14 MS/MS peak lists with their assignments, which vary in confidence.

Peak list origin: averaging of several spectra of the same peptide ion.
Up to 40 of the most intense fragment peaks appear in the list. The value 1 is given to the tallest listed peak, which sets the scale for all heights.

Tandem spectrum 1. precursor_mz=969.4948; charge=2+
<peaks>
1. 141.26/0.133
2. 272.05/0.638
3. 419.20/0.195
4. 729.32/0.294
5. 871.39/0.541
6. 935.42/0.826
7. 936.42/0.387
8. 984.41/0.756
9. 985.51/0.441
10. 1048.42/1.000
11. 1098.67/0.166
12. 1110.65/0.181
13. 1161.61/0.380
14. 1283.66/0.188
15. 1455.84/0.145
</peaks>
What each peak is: 272.05 [y2+ or b3+] | 419.20 [b4+] | 935.42 [y8+] | 936.42 [y8+ 13C] | 1048.42 [y9+] | 1161.61 [y10+]
Sequence: ATVFATDAILAALM(ox)C(cam)TPR - 0.90
Intensity explained: 55%
Bonds covered: 4 of 17

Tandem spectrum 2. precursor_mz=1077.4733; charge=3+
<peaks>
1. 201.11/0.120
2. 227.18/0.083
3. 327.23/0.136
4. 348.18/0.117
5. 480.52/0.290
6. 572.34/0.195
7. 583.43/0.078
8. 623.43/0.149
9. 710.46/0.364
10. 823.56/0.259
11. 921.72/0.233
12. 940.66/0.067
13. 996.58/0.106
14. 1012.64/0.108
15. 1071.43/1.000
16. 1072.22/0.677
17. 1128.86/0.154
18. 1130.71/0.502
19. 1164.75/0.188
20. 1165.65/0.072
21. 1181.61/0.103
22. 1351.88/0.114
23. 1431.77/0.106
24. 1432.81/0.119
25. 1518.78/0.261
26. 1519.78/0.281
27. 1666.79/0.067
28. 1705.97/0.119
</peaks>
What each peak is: 201.11 [b2-NH3+] | 480.52 [y4+] | 572.34 [b6+] | 623.43 [y11++] | 710.46 [y6+] | 823.56 [y7+] | 921.72 [y15++] | 1071.43 [y18++] | 1128.86 [y19++] | 1130.71 [y10+] | 1431.77 [y12+] | 1432.81 [y12+ 13C] | 1518.78 [y13+] | 1519.78 [b28-H2O++]
Sequence: C(cam)GEPGATAC(cam)ADPTTHWSWDGIHLTEAAYR - 0.90
Intensity explained: 66%
Bonds covered: 11 of 28

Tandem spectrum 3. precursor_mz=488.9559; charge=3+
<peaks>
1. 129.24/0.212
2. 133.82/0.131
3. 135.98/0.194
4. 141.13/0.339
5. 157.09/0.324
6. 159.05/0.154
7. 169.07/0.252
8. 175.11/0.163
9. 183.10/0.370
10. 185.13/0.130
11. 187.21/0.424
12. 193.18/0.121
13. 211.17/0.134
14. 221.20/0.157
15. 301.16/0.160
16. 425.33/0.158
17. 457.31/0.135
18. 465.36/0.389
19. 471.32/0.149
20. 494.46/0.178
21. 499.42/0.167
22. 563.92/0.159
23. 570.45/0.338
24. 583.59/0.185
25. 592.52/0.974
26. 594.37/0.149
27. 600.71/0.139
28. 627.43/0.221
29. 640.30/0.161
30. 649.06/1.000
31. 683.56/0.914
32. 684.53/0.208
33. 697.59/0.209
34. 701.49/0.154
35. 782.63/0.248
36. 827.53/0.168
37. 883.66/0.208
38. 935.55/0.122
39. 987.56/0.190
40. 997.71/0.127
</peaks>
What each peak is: 129.24 [y1-H2O+] | 141.13 [a2+] | 169.07 [b2+] | 301.16 [y3+] | 457.31 [y4+] | 465.36 [y13+++] | 499.42 [y9++] | 563.92 [y10++] | 570.45 [y5+] | 592.52 [y11++] | 649.06 [y12++] | 683.56 [y6+] | 684.53 [y6+ 13C] | 697.59 [y13++] | 782.63 [y7+ or b8+] | 883.66 [y8+] | 997.71 [y9+]
Sequence: APLGENTVLLRGPK - 0.99
Intensity explained: 59%
Bonds covered: 10 of 13

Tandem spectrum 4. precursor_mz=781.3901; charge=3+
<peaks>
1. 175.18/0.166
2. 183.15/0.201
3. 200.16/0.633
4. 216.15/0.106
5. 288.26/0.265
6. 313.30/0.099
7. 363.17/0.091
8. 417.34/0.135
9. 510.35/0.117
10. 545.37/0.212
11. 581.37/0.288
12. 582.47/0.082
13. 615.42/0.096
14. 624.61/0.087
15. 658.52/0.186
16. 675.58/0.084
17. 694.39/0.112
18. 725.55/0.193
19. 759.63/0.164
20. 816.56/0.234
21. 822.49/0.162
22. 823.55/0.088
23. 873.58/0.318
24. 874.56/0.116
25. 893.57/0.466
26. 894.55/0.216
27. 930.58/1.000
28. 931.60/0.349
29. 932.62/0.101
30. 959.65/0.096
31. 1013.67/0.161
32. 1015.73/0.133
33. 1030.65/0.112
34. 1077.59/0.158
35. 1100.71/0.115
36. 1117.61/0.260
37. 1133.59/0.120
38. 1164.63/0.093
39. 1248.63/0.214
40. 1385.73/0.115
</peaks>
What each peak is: 175.18 [y1+] | 183.15 [b2-NH3+] | 200.16 [b2+] | 288.26 [y2+] | 313.30 [b3+] | 417.34 [y3+] | 510.35 [a5+] | 545.37 [y4+] | 624.61 [b12-H2O++ or y12-H2O++] | 658.52 [y5+] | 725.55 [y14++] | 759.63 [y6+] | 816.56 [y7+] | 822.49 [b7+] | 823.55 [b7+ 13C] | 873.58 [y8+] | 874.56 [y8+ 13C] | 893.57 [b8+] | 894.55 [b8+ 13C] | 930.58 [y9+] | 931.60 [y9+ 13C] | 1015.73 [y19++] | 1077.59 [y10+ or b10+] | 1164.63 [y11+] | 1248.63 [y12-NH3+ or b12-NH3+]
Sequence: AQLPQHFAPSTSM(ox)GGGTLQEIR - 0.99
Intensity explained: 76%
Bonds covered: 14 of 21

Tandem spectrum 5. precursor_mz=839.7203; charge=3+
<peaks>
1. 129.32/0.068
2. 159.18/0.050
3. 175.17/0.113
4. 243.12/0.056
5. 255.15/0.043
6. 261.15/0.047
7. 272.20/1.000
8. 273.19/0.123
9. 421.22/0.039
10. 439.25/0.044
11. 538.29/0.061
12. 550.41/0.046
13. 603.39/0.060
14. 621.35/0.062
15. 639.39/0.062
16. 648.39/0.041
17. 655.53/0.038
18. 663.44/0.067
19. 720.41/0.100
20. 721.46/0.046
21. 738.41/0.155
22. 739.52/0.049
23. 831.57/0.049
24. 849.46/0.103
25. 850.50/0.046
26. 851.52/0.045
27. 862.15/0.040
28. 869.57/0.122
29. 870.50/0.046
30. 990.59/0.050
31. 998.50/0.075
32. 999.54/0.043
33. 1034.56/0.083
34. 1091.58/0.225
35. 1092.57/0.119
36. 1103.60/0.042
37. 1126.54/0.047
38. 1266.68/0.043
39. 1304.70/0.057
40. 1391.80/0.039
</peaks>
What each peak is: 175.17 [y1+] | 255.15 [y2-NH3+] | 272.20 [y2+] | 421.22 [b4-H2O+] | 439.25 [b4+] | 538.29 [b5+] | 550.41 [y4+] | 621.35 [b6-H2O+] | 639.39 [b6+] | 655.53 [b13-H2O++] | 663.44 [y5+] | 720.41 [b7-H2O+] | 721.46 [b7-H2O+ 13C] | 738.41 [b7+] | 739.52 [b7+ 13C] | 849.46 [y6+] | 850.50 [y6+ 13C] | 869.57 [b8+] | 870.50 [b8+ 13C] | 990.59 [y18++] | 998.50 [b9+] | 999.54 [b9+ 13C] | 1034.56 [y8+] | 1091.58 [y9+] | 1092.57 [y9+ 13C] | 1126.54 [b10+] | 1304.70 [y12+] | 1391.80 [y13+]
Sequence: EGHDVTVMEQSGGVGGQWLYDPR - 0.99
Intensity explained: 82%
Bonds covered: 15 of 22

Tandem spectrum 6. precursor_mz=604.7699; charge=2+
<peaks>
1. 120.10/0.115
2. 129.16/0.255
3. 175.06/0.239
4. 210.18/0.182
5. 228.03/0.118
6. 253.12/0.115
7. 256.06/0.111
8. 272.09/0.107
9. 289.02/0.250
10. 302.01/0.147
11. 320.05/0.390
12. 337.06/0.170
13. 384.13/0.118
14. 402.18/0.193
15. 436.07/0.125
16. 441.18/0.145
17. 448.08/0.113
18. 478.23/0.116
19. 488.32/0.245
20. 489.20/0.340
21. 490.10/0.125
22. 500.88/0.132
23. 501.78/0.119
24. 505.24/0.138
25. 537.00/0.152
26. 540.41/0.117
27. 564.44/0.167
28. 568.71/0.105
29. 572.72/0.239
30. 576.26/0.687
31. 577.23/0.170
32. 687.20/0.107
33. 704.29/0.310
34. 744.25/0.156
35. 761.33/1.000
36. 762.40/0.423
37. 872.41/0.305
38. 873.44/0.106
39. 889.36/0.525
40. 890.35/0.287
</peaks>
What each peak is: 175.06 [y1+] | 272.09 [y2-NH3+] | 289.02 [y2+] | 302.01 [b3-H2O+] | 320.05 [b3+] | 384.13 [y3-H2O+] | 402.18 [y3+] | 448.08 [b4+] | 489.20 [y4+] | 490.10 [y4+ 13C] | 505.24 [b5+] | 576.26 [y5+] | 577.23 [y5+ 13C] | 704.29 [y6+] | 761.33 [y7+] | 762.40 [y7+ 13C] | 872.41 [y8-NH3+] | 873.44 [y8-NH3+ 13C] | 889.36 [y8+] | 890.35 [y8+ 13C]
Sequence: DGM(ox)QGQSSLNR - 0.99
Intensity explained: 67%
Bonds covered: 8 of 10

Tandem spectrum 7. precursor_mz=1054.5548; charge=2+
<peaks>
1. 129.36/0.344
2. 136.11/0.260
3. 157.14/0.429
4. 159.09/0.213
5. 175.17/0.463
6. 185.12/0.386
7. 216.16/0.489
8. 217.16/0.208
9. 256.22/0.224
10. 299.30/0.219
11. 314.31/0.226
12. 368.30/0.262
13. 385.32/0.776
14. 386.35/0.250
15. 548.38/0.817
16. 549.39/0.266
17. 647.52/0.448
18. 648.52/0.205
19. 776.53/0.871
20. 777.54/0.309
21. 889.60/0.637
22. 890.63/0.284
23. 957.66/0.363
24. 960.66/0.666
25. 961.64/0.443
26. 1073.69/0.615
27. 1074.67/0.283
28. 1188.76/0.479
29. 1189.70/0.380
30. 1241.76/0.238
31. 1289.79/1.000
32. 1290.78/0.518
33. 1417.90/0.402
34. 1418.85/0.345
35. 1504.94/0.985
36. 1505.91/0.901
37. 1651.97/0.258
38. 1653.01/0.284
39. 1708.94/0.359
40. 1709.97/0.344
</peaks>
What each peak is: 136.11 [imm Y] | 157.14 [a2+ or y1-H2O+] | 175.17 [y1+] | 185.12 [b2+] | 299.30 [b3+] | 368.30 [y3-NH3+] | 385.32 [y3+] | 386.35 [y3+ 13C] | 548.38 [y4+] | 549.39 [y4+ 13C] | 647.52 [y5+] | 648.52 [y5+ 13C] | 776.53 [y6+] | 777.54 [y6+ 13C] | 889.60 [y7+] | 890.63 [y7+ 13C] | 960.66 [y8+] | 961.64 [y8+ 13C] | 1073.69 [y9+] | 1074.67 [y9+ 13C] | 1188.76 [y10+] | 1189.70 [y10+ 13C] | 1289.79 [y11+] | 1290.78 [y11+ 13C] | 1417.90 [y12+] | 1418.85 [y12+ 13C] | 1504.94 [y13+] | 1505.91 [y13+ 13C] | 1651.97 [y14+] | 1653.01 [y14+ 13C] | 1708.94 [y15+] | 1709.97 [y15+ 13C]
Sequence: AINTGFSQTDLAIEVYPLR - 0.99
Intensity explained: 87%
Bonds covered: 16 of 18

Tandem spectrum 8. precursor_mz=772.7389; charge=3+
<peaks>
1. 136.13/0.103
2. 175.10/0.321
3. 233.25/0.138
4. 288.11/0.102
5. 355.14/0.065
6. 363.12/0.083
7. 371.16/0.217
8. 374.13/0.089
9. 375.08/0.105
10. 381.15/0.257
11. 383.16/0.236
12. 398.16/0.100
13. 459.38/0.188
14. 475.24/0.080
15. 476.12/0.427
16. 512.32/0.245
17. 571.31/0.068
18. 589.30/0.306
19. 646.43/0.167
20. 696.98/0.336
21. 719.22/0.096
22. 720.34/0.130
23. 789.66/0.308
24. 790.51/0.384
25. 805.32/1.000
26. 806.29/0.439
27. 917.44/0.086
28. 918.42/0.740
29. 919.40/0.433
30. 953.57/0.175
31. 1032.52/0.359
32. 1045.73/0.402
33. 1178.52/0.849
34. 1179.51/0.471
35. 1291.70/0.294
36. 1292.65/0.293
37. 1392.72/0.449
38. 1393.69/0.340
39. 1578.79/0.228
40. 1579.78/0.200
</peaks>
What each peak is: 136.13 [imm Y] | 175.10 [y1+] | 383.16 [a4+] | 512.32 [b5+] | 646.43 [y10++] | 696.98 [y11++] | 720.34 [b7-H2O+] | 789.66 [y12++] | 805.32 [y6+] | 806.29 [y6+ 13C] | 918.42 [y7+] | 919.40 [y7+ 13C] | 953.57 [y15++] | 1045.73 [y17++] | 1178.52 [y9+] | 1179.51 [y9+ 13C] | 1291.70 [y10+] | 1292.65 [y10+ 13C] | 1392.72 [y11+] | 1393.69 [y11+ 13C] | 1578.79 [y12+] | 1579.78 [y12+ 13C]
Sequence: EPPSTLLWTLFLISQHYDR - 0.99
Intensity explained: 72%
Bonds covered: 10 of 18

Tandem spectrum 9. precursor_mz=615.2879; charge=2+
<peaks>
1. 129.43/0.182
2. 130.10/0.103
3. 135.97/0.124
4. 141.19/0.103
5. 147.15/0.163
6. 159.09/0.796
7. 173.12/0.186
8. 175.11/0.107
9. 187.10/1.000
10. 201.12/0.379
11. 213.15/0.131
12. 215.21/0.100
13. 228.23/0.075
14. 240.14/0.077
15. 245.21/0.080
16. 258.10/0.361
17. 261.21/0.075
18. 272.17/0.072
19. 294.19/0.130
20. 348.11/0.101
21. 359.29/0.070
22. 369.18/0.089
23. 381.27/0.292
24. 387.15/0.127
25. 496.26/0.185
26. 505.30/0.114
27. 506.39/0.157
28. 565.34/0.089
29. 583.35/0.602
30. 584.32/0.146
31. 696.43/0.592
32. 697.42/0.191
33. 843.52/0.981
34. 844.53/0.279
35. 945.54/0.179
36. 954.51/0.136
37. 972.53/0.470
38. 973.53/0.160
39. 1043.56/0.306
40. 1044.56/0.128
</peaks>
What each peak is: 130.10 [y1-NH3+] | 147.15 [y1+] | 159.09 [a2+] | 187.10 [b2+] | 240.14 [b3-H2O+] | 258.10 [b3+] | 294.19 [y2+] | 359.29 [a4+] | 369.18 [b4-H2O+] | 381.27 [y3+] | 387.15 [b4+] | 496.26 [y4+] | 565.34 [y5-H2O+] | 583.35 [y5+] | 584.32 [y5+ 13C] | 696.43 [y6+] | 697.42 [y6+ 13C] | 843.52 [y7+] | 844.53 [y7+ 13C] | 954.51 [y8-H2O+] | 972.53 [y8+] | 973.53 [y8+ 13C] | 1043.56 [y9+] | 1044.56 [y9+ 13C]
Sequence: DAAEFLSDSFK - 0.99
Intensity explained: 78%
Bonds covered: 9 of 10

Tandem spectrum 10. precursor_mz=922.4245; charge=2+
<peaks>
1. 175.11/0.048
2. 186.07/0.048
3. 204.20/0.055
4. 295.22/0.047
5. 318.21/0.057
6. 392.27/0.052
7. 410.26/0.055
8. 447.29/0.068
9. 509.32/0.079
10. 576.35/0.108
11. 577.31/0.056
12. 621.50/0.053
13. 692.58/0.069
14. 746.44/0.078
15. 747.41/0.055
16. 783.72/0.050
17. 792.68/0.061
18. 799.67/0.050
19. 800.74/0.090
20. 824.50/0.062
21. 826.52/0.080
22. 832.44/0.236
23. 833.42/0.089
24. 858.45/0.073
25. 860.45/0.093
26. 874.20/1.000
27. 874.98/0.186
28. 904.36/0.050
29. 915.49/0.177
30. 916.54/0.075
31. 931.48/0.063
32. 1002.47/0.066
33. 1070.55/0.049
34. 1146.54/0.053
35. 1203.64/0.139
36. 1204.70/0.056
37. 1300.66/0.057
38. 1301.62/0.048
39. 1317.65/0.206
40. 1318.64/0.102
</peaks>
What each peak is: 186.07 [y2-H2O+] | 204.20 [y2+] | 318.21 [y3+] | 410.26 [b5-H2O+] | 447.29 [y4+] | 509.32 [b6-H2O+] | 576.35 [y5+] | 746.44 [y7+] | 800.74 [y17++] | 824.50 [b10-H2O+] | 860.45 [y8+] | 931.48 [y9+] | 1002.47 [y10+] | 1070.55 [a13+] | 1146.54 [y12+] | 1203.64 [y13+] | 1204.70 [y13+ 13C] | 1300.66 [y14-NH3+] | 1301.62 [y14-NH3+ 13C] | 1317.65 [y14+] | 1318.64 [y14+ 13C]
Sequence: DAGPSVNGGSAANGIEENGK - 0.99
Intensity explained: 39%
Bonds covered: 12 of 19

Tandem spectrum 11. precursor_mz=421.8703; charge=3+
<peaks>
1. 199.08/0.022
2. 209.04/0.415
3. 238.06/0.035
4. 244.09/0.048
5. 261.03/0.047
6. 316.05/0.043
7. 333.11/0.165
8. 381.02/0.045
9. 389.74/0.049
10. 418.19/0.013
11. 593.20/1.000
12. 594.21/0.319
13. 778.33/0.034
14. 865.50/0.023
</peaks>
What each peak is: 199.08 [a2+] | 209.04 [b2-H2O+] | 316.05 [y3-NH3+] | 333.11 [y3+] | 389.74 [y7++] | 593.20 [y5+] | 594.21 [y5+ 13C] | 778.33 [y7+] | 865.50 [y8+]
Sequence: EPGDSGKPYSAR - 0.90
Intensity explained: 92%
Bonds covered: 4 of 11

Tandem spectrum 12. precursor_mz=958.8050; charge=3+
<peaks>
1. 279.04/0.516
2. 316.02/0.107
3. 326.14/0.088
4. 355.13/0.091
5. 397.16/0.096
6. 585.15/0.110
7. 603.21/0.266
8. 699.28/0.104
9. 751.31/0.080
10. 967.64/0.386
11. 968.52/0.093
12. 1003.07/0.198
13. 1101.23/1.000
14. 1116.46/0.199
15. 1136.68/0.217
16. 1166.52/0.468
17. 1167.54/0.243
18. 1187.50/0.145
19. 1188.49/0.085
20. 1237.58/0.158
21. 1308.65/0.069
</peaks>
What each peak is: 316.02 [b3+] | 355.13 [y3-NH3+] | 585.15 [b6-H2O+] | 603.21 [b6+] | 967.64 [y19++] | 1003.07 [y20++] | 1101.23 [y22++] | 1136.68 [y23++] | 1166.52 [y11+] | 1167.54 [y11+ 13C] | 1237.58 [y12+] | 1308.65 [y13+]
Sequence: (ac)-ATTTDAAPVAPVEEGNAAPAAAEEEPPKK - 0.90
Intensity explained: 70%
Bonds covered: 8 of 28

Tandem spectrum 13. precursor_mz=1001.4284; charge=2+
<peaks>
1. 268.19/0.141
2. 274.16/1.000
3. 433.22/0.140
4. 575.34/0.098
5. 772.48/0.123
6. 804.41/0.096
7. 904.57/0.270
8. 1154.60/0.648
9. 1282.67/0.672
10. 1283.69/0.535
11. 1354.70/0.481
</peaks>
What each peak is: 274.16 [a2+] | 1282.67 [y11+] | 1283.69 [y11+ 13C]
Sequence: DWTDMAESYDNLNNSVK - 0.60; or something unlisted - 0.40

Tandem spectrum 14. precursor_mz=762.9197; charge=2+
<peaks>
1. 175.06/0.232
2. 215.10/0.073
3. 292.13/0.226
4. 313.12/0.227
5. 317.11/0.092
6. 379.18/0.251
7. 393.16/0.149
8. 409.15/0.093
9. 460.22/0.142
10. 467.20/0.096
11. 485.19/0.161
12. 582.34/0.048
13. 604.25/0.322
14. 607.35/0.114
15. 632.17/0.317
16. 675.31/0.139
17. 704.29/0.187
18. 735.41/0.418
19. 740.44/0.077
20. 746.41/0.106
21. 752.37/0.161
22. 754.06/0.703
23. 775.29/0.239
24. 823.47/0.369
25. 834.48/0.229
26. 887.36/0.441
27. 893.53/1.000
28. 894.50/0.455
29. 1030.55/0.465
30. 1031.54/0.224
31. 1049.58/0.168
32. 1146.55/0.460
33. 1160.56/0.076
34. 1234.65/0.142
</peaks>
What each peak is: 175.06 [y1+] | 215.10 [y2-NH3+] | 467.20 [a4+] | 604.25 [a5+] | 632.17 [b5+] | 675.31 [a6+] | 754.06 [prec-H2O++] | 887.36 [b8+] | 893.53 [y9+] | 894.50 [y9+ 13C] | 1030.55 [y10+] | 1031.54 [y10+ 13C]
Sequence: FAFEHAAIPVIPGR - 0.90
Intensity explained: 52%
Bonds covered: 4 of 13

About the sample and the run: Sample species: Zea mays. Fragment ions were generated by HCD. The fragment scans are low resolution (about ±0.5 m/z).